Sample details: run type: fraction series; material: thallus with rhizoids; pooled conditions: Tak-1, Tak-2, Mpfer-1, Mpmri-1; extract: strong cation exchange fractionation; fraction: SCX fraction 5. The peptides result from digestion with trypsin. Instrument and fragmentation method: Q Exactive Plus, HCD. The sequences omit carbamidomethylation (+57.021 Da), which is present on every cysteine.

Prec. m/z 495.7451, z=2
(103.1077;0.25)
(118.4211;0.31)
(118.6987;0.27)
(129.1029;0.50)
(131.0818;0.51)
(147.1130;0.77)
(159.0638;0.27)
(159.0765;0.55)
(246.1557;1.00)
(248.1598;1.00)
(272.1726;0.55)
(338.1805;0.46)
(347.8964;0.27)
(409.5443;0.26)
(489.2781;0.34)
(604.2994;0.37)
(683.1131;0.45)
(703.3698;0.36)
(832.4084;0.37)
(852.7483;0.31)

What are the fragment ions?
131.0818: a2 | 159.0765: b2 | 246.1557: y2 | 489.2781: y4 | 604.2994: y5 | 703.3698: y6 | 832.4084: y7

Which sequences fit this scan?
{"SAEVDKDAR": "99%"}

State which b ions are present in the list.
b2.